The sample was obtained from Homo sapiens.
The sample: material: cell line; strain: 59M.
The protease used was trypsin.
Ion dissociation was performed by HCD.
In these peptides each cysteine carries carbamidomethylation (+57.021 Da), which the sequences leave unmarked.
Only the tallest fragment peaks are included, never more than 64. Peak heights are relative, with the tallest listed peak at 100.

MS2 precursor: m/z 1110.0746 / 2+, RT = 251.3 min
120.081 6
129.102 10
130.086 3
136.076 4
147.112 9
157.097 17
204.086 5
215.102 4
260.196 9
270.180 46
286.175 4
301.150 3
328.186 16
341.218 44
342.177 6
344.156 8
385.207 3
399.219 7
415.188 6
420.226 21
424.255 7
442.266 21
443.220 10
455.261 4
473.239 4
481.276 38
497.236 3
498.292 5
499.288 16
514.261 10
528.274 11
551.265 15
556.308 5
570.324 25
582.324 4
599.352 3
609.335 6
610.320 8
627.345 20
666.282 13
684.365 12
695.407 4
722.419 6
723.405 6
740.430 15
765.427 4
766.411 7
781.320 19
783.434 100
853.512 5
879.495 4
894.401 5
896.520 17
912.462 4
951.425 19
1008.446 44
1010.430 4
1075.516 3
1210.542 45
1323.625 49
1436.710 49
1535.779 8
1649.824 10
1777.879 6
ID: (+43.01)-ILATGANVILTTGGIDDMCLK (almost certain, 99%)
Formula: C94H163N25O32S2 | Neutral mass: 2218.135 Da | Residues the ladder does not order: none
Ion assignments: y(1)+ at 147.112, y(2)+ at 260.196, y(3)+ at 420.226, y(4)+ at 551.265, y(6)+ at 781.320, y(7)+ at 894.401, y(8)+ at 951.425, y(9)+ at 1008.446, y(11)+ at 1210.542, y(12)+ at 1323.625, y(13)+ at 1436.710, y(14)+ at 1535.779, y(15)+ at 1649.824, y(17)+ at 1777.879, b(1)+ at 157.097, b(2)+ at 270.180, b(3)+ at 341.218, b(4)+ at 442.266, b(5)+ at 499.288, b(6)+ at 570.324, b(7)+ at 684.365, b(8)+ at 783.434, b(9)+ at 896.520, y(1)-NH3+ at 130.086, b(4)-H2O+ at 424.255, b(5)-H2O+ at 481.276, b(8)-H2O+ at 765.427, b(8)-NH3+ at 766.411, b(9)-NH3+ at 879.495, a(1)+ at 129.102, int LAT at 286.175, int ATGA at 301.150, int GANV at 342.177, int TGAN at 344.156